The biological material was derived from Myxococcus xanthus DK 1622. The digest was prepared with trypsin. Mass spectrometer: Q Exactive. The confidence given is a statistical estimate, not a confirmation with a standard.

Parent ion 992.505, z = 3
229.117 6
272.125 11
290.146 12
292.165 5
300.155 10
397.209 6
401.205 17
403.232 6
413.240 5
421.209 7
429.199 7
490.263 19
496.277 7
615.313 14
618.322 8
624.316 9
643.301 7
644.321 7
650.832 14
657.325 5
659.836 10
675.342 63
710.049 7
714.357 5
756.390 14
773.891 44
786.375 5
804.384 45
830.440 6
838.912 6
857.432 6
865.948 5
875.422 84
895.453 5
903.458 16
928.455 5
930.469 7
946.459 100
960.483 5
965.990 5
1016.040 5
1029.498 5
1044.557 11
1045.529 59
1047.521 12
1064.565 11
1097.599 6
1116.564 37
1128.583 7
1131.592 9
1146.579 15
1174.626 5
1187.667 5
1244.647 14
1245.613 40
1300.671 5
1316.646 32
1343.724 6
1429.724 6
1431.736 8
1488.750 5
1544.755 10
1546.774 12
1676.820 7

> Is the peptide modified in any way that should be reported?
The answer is no.

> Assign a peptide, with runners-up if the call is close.
- VGDQDKLFGSVTALDIAEAVAAEGQSIDR - confident, 99%

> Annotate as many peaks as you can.
229.117 int(LD), 272.125 b3, 290.146 y2, 300.155 int(ALD), 401.205 int(TALD), 403.232 y3, 413.240 int(ALDI), 429.199 int(DIAE), 490.263 y4, 615.313 b12-H2O(2+), 618.322 y5, 624.316 b12(2+), 643.301 b6, 650.832 b13-H2O(2+), 659.836 b13(2+), 675.342 y6, 756.390 b7, 773.891 b15(2+), 786.375 y7-H2O, 804.384 y7, 830.440 b16(2+), 857.432 b17-NH3(2+), 865.948 b17(2+), 875.422 y8, 903.458 b8, 928.455 y9-H2O, 930.469 b18(2+), 946.459 y9, 960.483 b9, 965.990 b19(2+), 1029.498 b10-H2O, 1045.529 y10, 1116.564 y11, 1146.579 b11, 1245.613 y12, 1316.646 y13, 1429.724 y14, 1431.736 b14, 1544.755 y15, 1546.774 b15
Likely also present: YKELQDIIAILGMDELSEDDKLVVAR [z=3] - 292.165 b2, 421.209 b3, 1187.667 b10, 1488.750 y13, 1676.820 y15